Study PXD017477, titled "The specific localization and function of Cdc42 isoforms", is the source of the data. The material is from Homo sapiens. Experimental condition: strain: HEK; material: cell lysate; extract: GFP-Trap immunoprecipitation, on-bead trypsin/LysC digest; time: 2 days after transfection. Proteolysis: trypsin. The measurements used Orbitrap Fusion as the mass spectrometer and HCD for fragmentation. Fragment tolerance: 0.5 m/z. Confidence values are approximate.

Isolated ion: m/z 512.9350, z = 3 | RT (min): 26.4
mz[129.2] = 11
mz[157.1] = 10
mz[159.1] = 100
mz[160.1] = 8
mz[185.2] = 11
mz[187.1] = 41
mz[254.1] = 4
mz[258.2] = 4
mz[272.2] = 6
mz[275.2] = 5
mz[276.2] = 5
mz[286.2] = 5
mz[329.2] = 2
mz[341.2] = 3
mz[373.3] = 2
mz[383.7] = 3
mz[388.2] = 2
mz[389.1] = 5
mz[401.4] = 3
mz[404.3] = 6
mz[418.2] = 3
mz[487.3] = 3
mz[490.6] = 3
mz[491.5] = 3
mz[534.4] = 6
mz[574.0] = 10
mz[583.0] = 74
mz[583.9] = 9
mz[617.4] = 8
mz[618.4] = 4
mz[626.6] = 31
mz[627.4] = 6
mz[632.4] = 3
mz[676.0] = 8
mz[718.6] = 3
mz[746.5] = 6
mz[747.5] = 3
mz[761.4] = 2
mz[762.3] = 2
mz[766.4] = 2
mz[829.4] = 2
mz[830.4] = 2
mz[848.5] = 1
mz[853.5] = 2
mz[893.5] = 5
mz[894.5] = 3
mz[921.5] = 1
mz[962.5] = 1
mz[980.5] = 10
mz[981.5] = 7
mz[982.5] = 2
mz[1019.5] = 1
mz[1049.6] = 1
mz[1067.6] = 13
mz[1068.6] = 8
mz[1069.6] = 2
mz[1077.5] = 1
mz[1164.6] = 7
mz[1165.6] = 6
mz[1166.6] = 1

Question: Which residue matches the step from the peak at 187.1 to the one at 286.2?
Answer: For a gap of 99.1, the match is valine (V), with residue mass 99.1.

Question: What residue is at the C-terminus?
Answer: K = lysine.

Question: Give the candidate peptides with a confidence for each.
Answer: SVVSPSSFENVKEK
Probability: 0.99

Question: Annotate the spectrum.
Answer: 129.2 y1-H2O | 159.1 a2 | 187.1 b2 | 286.2 b3 | 404.3 y3 | 534.4 y9 2+ | 574.0 y10-H2O 2+ | 583.0 y10 2+ | 617.4 y5 | 618.4 y5 isotope | 626.6 y11 2+ | 676.0 y12 2+ | 746.5 y6 | 747.5 y6 isotope | 893.5 y7 | 894.5 y7 isotope | 980.5 y8 | 981.5 y8 isotope | 1067.6 y9 | 1068.6 y9 isotope | 1164.6 y10 | 1165.6 y10 isotope

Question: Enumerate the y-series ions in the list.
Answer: y3, y5, y6, y7, y8, y9, y10, y11 and y12.

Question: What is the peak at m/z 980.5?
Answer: m/z 980.5 is assigned as y8, that is, the last 8 residues (SFENVKEK), charge 1+.

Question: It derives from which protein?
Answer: Cell division control protein 42 homolog (CDC42, P60953), residues 83 to 96.